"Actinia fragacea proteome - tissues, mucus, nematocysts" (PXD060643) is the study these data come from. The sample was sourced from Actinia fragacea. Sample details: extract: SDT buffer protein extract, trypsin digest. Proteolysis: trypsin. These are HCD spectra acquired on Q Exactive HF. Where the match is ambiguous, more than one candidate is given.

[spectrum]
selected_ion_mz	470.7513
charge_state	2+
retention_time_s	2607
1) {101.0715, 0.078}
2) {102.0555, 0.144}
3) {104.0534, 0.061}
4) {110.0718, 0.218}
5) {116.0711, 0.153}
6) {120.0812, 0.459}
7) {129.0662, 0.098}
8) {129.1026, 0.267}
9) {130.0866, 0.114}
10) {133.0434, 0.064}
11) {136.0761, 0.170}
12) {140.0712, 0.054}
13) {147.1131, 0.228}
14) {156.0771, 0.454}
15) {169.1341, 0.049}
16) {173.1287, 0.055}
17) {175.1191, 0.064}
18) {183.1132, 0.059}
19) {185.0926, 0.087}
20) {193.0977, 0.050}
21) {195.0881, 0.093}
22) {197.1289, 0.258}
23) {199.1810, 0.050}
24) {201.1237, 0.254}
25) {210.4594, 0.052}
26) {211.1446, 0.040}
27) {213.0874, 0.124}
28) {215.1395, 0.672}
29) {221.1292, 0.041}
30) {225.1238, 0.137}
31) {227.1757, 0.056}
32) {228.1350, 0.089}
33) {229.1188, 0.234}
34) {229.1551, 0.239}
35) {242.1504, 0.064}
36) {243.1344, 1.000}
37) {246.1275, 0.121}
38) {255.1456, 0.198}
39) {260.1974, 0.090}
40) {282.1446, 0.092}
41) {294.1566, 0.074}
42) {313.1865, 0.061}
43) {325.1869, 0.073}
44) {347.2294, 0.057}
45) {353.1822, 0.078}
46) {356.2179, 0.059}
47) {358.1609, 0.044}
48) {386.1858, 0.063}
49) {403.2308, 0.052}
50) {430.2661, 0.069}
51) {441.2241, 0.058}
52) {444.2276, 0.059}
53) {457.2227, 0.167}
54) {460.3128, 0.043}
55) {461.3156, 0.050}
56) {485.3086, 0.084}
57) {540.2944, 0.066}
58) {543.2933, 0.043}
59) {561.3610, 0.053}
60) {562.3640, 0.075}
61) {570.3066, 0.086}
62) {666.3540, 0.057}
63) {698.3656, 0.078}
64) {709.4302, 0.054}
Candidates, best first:
- EIGALAMVH (almost certain)
Modifications: none; Calculated mass: 939.4848 Da; Mass error: +3.5 ppm; Cleavages seen: 6 of 8; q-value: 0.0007; Peptide ends: one end was not made by the enzyme; Order not fixed by the main ion series: E1-I2, G3-A4
Assigned peaks: b(2)+ 243.1344; a(2)+ 215.1395; y(1)+ 156.0771; immonium H 110.0718; y(2)+ 255.1456; y(4)+ 457.2227; a(1)+ 102.0555; b(2)-H2O+ 225.1238; int GA 129.0662; b(3)-H2O+ 282.1446; y(5)+ 570.3066; int GA-CO 101.0715; y(7)+ 698.3656; b(4)-H2O+ 353.1822; int IGA 242.1504; y(3)+ 386.1858; int GALA 313.1865; immonium M 104.0534